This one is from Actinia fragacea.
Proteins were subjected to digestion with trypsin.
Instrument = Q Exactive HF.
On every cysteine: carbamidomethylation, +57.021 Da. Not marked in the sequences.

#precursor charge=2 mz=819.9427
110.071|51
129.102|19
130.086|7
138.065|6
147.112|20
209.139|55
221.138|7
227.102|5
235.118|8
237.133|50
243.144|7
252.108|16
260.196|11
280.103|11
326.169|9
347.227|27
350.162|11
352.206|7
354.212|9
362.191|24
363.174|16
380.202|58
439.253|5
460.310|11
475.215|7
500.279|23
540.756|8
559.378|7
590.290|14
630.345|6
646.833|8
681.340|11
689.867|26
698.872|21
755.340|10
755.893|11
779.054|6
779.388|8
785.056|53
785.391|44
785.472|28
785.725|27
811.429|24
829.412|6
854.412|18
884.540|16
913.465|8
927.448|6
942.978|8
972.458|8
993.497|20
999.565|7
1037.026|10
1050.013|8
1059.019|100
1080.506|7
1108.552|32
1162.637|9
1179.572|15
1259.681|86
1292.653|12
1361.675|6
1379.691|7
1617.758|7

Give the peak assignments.
y1 = 147.112, y2 = 260.196, y3 = 347.227, y4 = 460.310, y5 = 559.378, y7 = 785.472, y8 = 884.540, y9 = 999.565, y10 = 1162.637, y11 = 1259.681, y11 2+ = 630.345, y12 2+ = 698.872, y13 2+ = 755.893, b2 = 243.144, b3 = 380.202, b6 = 755.340, b7 = 854.412, b9 = 1080.506, b9 2+ = 540.756, b10 = 1179.572, b10 2+ = 590.290, b11 = 1292.653, b11 2+ = 646.833, b12 = 1379.691, y1-H2O = 129.102, y1-NH3 = 130.086, y12-H2O 2+ = 689.867, b3-H2O = 362.191, b3-NH3 = 363.174, b12-H2O = 1361.675, b12-H2O 2+ = 681.340, a3 = 352.206, parent-NH3 2+ = 811.429, internal PE = 227.102, internal HP = 235.118, internal NH = 252.108, internal VPE = 326.169, internal PEVI = 439.253, internal PYDV = 475.215, Imm-H = 110.071

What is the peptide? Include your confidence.
KNHPYDVPEVISLK
How sure: 99%
Next best: none in contention

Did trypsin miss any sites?
1: after K1.

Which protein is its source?
Protein CutA homolog (LOC116297729, A0A6P8I2X6, Actinia tenebrosa), residues 104 to 117.